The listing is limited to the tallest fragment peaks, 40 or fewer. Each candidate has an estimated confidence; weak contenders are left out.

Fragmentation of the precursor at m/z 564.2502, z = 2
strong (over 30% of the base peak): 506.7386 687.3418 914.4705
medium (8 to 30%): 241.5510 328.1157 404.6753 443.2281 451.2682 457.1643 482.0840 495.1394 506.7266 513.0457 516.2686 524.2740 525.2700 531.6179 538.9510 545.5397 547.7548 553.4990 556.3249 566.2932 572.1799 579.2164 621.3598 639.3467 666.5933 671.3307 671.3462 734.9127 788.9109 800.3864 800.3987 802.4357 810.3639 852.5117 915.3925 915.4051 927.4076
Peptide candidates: {"DPDEDLTHVS": 0.99}
Modifications: none
Elemental formula: C46H70N12O21
Monoisotopic mass: 1126.4778 Da
Protein's organism: Mus musculus
Observed mass: 1126.486 Da
Marked peaks: {"b3": 328.12, "y4": 443.23, "int. LTHV": 451.27, "b4": 457.16, "y9 2+": 506.74, "b5": 572.18, "y6": 671.33, "y7": 800.39, "y8": 915.41}

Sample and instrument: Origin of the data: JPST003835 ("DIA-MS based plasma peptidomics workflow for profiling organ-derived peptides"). Species of origin: Mus musculus. The peptides were measured without protease digestion. Data acquired on timsTOF HT.